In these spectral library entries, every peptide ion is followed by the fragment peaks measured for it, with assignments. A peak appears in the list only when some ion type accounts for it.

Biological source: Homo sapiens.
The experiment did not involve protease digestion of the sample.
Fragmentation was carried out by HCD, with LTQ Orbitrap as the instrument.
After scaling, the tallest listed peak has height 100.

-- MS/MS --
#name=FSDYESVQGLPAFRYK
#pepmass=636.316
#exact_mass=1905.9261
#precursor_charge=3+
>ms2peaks
781.4314 | 100 [y6]
120.0802 | 68 [Imm-F]
207.1116 | 26 [a2]
951.5370 | 26 [y8]
880.4311 | 25 [y15++]
1079.5925 | 19 [y9]
836.9145 | 19 [y14++]
391.2186 | 15 [y6++]
235.1059 | 11 [b2]
779.9031 | 11 [y13++ M+1]
350.1327 | 10 [b3]
697.8727 | 8 [y12++]
779.4044 | 8 [y13++]
136.0748 | 7 [Imm-Y]
633.3506 | 7 [y11++]
684.3792 | 7 [y5]
1013.4127 | 6 [b9]
251.1013 | 6 [DY-CO internal]
613.3450 | 6 [y4]
1265.6974 | 6 [y11]
279.0960 | 5 [DY internal]
129.1016 | 5 [y1-H2O]
531.7910 | 5 [y9-NH3++]
1178.6588 | 4 [y10]
1062.5701 | 4 [y9-NH3]
332.1230 | 4 [b3-H2O]
688.8701 | 4 [y12-H2O++]
894.5193 | 4 [y7]
293.1111 | 4 [YE internal]
810.3260 | 3 [b7-H2O]
495.1695 | 3 [SDYE internal]
408.1387 | 3 [DYE internal]
Confidence: 99%